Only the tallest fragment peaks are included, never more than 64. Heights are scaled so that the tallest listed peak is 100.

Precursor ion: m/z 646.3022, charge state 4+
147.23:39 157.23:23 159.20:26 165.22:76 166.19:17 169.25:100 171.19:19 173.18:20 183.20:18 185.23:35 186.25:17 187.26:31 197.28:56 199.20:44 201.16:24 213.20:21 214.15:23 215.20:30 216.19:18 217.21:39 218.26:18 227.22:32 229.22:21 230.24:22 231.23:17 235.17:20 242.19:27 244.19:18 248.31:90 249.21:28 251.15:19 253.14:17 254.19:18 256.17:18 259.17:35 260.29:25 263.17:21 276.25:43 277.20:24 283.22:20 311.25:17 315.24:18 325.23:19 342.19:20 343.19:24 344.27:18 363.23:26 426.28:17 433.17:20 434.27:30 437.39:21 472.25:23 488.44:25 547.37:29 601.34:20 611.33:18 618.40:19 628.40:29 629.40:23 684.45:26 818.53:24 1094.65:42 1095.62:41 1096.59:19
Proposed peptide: FQSGSELDFYIDHDMIHIADTK
Confidence in the match: 90%
Next best: -
Modified residues: none; Formula: C115H168N28O38S; Calculated monoisotopic mass: 2581.1795 Da; Mass error: +0.1 ppm; Explained intensity: 20%; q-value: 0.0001; Observed mass: 2581.180 Da
Fragment assignments:
147.23 39 y1
157.23 23 ?
159.20 26 ?
165.22 76 ?
166.19 17 ?
169.25 100 ?
171.19 19 ?
173.18 20 ?
183.20 18 ?
185.23 35 ?
186.25 17 ?
187.26 31 ?
197.28 56 ?
199.20 44 ?
201.16 24 ?
213.20 21 ?
214.15 23 ?
215.20 30 ?
216.19 18 ?
217.21 39 ?
218.26 18 ?
227.22 32 ?
229.22 21 ?
230.24 22 y2-H2O
231.23 17 ?
235.17 20 ?
242.19 27 ?
244.19 18 ?
248.31 90 y2
249.21 28 ?
251.15 19 ?
253.14 17 ?
254.19 18 ?
256.17 18 ?
259.17 35 b2-NH3
260.29 25 ?
263.17 21 ?
276.25 43 b2
277.20 24 ?
283.22 20 ?
311.25 17 ?
315.24 18 ?
325.23 19 ?
342.19 20 ?
343.19 24 ?
344.27 18 ?
363.23 26 y3 or b3
426.28 17 ?
433.17 20 ?
434.27 30 y4
437.39 21 ?
472.25 23 ?
488.44 25 ?
547.37 29 y5
601.34 20 ?
611.33 18 ?
618.40 19 b6-H2O
628.40 29 ?
629.40 23 ?
684.45 26 y6
818.53 24 ?
1094.65 42 ?
1095.62 41 ?
1096.59 19 ?

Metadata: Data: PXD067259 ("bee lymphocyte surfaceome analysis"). The sample was obtained from Apis mellifera. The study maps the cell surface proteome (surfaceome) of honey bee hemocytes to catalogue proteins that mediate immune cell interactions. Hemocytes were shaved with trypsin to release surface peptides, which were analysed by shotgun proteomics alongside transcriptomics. Sample details: material: hemocytes; extract: cell-surface tryptic shaving peptides. Proteolysis was carried out with trypsin. The fragmentation method was HCD, and the measurements were made on Orbitrap Exploris 240. The fragment scans are low resolution (about ±0.5 m/z).